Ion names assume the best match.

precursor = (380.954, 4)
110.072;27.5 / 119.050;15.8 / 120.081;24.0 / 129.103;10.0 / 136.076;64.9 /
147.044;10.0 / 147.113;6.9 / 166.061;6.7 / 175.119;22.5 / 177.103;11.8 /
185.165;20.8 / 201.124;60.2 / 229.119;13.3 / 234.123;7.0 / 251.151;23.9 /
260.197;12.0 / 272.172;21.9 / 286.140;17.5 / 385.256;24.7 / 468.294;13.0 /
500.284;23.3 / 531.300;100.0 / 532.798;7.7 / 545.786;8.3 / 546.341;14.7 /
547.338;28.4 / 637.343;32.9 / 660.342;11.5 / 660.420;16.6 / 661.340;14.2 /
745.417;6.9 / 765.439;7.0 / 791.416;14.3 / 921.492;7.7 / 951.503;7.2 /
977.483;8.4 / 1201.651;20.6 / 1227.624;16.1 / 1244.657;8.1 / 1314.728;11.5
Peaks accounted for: none
Leading candidate: not identified
Measured neutral mass: 1519.787 Da

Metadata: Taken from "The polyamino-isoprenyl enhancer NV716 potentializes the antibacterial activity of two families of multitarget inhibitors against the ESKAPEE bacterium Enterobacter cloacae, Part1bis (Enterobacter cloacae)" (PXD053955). Species of origin: Enterobacter cloacae. Recorded for this sample: strain: ATCC 23355; material: cell lysate; extract: streptavidin enrichment of click-labelled proteins. The protease used was trypsin. Data acquired on Q Exactive Plus. The peak lists were processed by MaxQuant, which moves fragments of known charge to their 1+ m/z.